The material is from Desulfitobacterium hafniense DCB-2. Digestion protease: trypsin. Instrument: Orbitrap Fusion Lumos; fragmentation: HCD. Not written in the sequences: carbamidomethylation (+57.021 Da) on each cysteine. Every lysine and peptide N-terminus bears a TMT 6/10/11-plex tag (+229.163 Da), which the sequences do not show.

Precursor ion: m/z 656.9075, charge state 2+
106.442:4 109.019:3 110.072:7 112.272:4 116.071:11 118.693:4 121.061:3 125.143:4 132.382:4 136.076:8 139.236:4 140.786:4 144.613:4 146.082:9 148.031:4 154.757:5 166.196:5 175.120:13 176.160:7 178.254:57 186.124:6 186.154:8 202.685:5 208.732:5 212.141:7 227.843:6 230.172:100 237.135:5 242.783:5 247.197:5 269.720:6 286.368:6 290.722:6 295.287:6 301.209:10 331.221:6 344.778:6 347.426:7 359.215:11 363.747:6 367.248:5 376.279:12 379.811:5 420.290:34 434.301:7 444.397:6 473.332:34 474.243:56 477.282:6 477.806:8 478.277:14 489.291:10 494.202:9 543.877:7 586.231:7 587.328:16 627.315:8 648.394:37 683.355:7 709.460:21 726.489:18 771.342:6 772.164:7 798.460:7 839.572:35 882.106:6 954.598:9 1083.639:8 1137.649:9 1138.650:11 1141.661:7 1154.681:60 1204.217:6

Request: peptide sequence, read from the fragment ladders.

For precursor m/z 656.9075 and charge 2+: neutral mass 1311.800 Da.

y ladder as read from the C-terminus, with water plus a proton (19.018) as the base:
y1 376.279: +357.261 = K(+229.16)
y2 473.332: +97.053 = P
y4 726.489: +253.157 = a gap that may be P + R (this step gives no order)
y5 839.572: +113.083 = L/I
y6 954.598: +115.026 = D
Gap from the last y ion to MH+: 358.21 = E with the terminal +229.16

In the b series, reading runs from the N-terminus and begins at a proton (1.007):
b1 359.215: +358.208 = E with the terminal +229.16
b2 474.243: +115.028 = D
b3 587.328: +113.085 = L/I

That gives EDL{253.157}PK; these steps do not settle the rest. Each L may be isoleucine.

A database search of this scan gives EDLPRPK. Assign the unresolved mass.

253.157 Da is PR, whose residues add up to 253.154.
The peptide's calculated mass is 1311.792 Da.

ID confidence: 0.90
Fragment assignments: 376.279 [y1+] | 473.332 [y2+] | 726.489 [y4+] | 363.747 [y4++] | 839.572 [y5+] | 420.290 [y5++] | 954.598 [y6+] | 477.806 [y6++] | 359.215 [b1+] | 474.243 [b2+] | 587.328 [b3+] | 709.460 [y4-NH3+] | 331.221 [a1+] | 648.394 [precursor-NH3++] | 367.248 [int. LPR] | 230.172 [whole tag]